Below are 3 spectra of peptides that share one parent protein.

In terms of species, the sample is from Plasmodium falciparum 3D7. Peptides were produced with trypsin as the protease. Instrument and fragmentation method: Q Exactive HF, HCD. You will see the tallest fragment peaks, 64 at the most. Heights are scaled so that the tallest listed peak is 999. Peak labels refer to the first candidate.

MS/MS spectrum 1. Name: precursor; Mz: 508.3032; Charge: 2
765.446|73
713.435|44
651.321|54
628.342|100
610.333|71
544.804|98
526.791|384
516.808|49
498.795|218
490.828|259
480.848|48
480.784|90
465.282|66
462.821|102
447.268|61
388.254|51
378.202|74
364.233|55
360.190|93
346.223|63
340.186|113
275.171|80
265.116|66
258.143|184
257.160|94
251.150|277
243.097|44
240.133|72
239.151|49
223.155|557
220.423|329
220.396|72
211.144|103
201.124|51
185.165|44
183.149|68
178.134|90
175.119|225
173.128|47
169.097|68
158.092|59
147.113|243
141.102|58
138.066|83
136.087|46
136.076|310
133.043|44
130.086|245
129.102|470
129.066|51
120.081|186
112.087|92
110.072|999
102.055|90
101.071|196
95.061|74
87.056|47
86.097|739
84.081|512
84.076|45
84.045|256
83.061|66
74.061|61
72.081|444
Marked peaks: {"y1": 147.113, "y2": 275.171, "y3": 388.254, "y6": 765.446, "b2": 251.150, "b3": 364.233, "b4": 465.282, "b5": 628.342, "y1-18": 129.102, "y1-17": 130.086, "y2-18": 257.160, "y2-17": 258.143, "b3-18": 346.223, "b4-18": 447.268, "b5-18": 610.333, "a2": 223.155, "internal TY": 265.116, "internal ITY-18": 360.190, "internal ITY": 378.202, "imm(T)": 74.061, "imm(Q-17)": 84.045, "imm(K-17)": 84.081, "imm(L/I)": 86.097, "imm(Q)": 101.071, "imm(H)": 110.072, "imm(Y)": 136.076}
Putative peptide: HIITYLQK (confident)

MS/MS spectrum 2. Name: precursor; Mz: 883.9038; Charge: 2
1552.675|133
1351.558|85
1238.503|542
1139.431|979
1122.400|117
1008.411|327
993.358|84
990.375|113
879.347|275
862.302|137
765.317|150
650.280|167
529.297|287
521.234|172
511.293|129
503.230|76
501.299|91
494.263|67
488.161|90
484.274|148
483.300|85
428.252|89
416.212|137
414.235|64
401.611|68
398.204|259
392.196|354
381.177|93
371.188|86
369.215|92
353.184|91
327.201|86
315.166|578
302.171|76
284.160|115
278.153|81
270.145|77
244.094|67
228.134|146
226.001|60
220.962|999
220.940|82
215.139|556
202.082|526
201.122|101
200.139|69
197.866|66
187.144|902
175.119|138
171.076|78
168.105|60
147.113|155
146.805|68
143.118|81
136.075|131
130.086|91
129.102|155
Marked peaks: {"y1": 147.113, "y2": 278.153, "y3": 392.196, "y4": 521.234, "y5": 650.280, "y6": 765.317, "y7": 879.347, "y9": 1139.431, "y10": 1238.503, "y13": 1552.675, "b2": 215.139, "b3": 302.171, "b4": 416.212, "b5": 529.297, "y1-18": 129.102, "y1-17": 130.086, "y4-18": 503.230, "y8-18": 990.375, "y9-17": 1122.400, "b3-18": 284.160, "b4-18": 398.204, "b5-18": 511.293, "a2": 187.144, "a5": 501.299, "internal NL-28": 200.139, "internal LS": 201.122, "internal SN": 202.082, "internal NL": 228.134, "internal EN": 244.094, "internal LSN": 315.166, "internal NLV": 327.201, "internal SNLV": 414.235, "internal LSNL": 428.252, "internal ENDE": 488.161}
Putative peptide: TLSNLVMENDEENMK (confident)

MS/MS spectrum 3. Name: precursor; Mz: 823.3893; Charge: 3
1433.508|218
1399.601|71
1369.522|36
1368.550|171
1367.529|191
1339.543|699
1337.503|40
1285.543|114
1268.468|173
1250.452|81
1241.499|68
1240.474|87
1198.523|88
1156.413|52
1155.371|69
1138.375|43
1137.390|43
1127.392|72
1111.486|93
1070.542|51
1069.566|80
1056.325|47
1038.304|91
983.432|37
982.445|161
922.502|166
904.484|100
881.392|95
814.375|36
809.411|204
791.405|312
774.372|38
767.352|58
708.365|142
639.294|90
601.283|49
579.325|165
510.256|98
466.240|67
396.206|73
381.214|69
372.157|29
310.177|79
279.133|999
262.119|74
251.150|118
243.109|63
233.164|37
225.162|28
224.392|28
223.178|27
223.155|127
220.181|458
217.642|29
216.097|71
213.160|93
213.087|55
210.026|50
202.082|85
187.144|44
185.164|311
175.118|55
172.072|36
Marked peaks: {"y2": 310.177, "y3": 381.214, "y4": 510.256, "y5": 639.294, "y6": 767.352, "y7": 881.392, "y8": 982.445, "y9": 1111.486, "y10": 1198.523, "y11": 1285.543, "y12": 1399.601, "b2": 251.150, "b4": 466.240, "b5": 579.325, "b6": 708.365, "b7": 809.411, "b8": 922.502, "b9": 1069.566, "b7-18": 791.405, "b7-18^2": 396.206, "b8-18": 904.484, "a2": 223.155}
Putative peptide: HITNLETIFNSSETNQEEAYK (confident)

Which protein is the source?
Glideosome-associated connector (PF3D7_1361800, A0A5K1K8J3).